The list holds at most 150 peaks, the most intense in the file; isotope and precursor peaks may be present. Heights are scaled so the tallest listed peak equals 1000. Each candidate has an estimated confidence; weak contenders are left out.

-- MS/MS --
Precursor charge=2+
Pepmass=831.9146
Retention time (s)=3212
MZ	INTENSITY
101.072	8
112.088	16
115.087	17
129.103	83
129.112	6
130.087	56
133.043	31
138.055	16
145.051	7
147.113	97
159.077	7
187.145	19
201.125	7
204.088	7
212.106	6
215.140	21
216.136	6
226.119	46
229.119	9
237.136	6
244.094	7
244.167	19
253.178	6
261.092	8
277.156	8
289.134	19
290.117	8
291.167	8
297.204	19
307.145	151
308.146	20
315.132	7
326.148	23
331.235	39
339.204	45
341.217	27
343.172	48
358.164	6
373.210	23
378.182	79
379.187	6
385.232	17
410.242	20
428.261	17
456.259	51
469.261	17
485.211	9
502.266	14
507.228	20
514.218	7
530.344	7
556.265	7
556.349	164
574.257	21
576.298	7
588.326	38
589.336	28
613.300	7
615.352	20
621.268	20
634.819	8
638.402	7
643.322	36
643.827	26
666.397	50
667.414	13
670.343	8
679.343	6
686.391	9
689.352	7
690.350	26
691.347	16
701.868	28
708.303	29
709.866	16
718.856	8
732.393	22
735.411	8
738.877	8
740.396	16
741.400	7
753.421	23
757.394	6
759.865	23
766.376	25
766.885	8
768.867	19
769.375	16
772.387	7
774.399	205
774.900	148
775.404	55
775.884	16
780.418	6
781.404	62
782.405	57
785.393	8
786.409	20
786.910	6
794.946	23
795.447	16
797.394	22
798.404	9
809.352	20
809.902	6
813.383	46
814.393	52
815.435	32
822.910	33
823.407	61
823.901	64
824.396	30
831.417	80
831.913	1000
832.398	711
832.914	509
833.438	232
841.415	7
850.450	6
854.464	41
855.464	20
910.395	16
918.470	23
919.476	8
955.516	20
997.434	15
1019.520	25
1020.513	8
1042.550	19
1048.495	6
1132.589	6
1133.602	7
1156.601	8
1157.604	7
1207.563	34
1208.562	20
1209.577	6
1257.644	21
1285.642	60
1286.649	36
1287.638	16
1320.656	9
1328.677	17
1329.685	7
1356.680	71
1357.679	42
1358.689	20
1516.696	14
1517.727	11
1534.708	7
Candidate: DARLPLSTTSNEAC(cam)K, confident
Chemical formula: C67H115N21O26S
Theoretical neutral mass: 1661.8043 Da
Precursor mass error: +6.2 ppm
Share of listed intensity explained: 50%
From protein: Tetratricopeptide repeat protein 38 (TTC38, Q5R3I4)
Position in protein: 15-29
Peak labels: [(831.913, "p 2+"), (774.399, "y14 2+"), (307.145, "y2"), (774.900, "y14 2+ isotope"), (147.113, "y1"), (129.103, "y1-H2O"), (378.182, "y3"), (1356.680, "b13"), (823.901, "p-NH3 2+ isotope"), (823.407, "p-NH3 2+"), (1285.642, "b12"), (130.087, "y1-NH3"), (775.404, "y14 2+ 2nd isotope"), (456.259, "b4"), (666.397, "b6"), (343.172, "b3"), (1357.679, "b13 isotope"), (854.464, "b8"), (643.322, "b12 2+"), (1286.649, "b12 isotope"), (1207.563, "y11"), (822.910, "p-H2O 2+"), (133.043, "imm(C(cam))"), (824.396, "p-NH3 2+ 2nd isotope"), (708.303, "y6"), (643.827, "b12 2+ isotope"), (753.421, "b7"), (326.148, "b3-NH3"), (1257.644, "a12"), (621.268, "y5"), (1208.562, "y11 isotope"), (855.464, "b8 isotope"), (308.146, "y2 isotope"), (809.352, "y7"), (507.228, "y4"), (955.516, "b9"), (1358.689, "b13 2nd isotope"), (289.134, "y2-H2O"), (1042.550, "b10"), (1328.677, "a13"), (469.261, "b9-H2O 2+"), (428.261, "a4"), (910.395, "y8"), (112.088, "imm(R-NH3)"), (997.434, "y9"), (1516.696, "b14"), (1320.656, "y12"), (290.117, "y2-NH3"), (735.411, "b7-H2O"), (1156.601, "b11"), (634.819, "b12-NH3 2+"), (738.877, "y13 2+"), (670.343, "b13-NH3 2+"), (1329.685, "a13 isotope"), (1157.604, "b11 isotope"), (159.077, "a2"), (638.402, "a6"), (315.132, "internal-NEA"), (244.094, "internal-NE"), (201.125, "internal-LS"), (379.187, "y3 isotope"), (129.112, "imm(R)")]

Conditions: The analysed material came from Homo sapiens. Experimental condition: method: Q Exactive, LC-MS/MS. Peptides were generated by digestion with trypsin. Fragmentation type: HCD.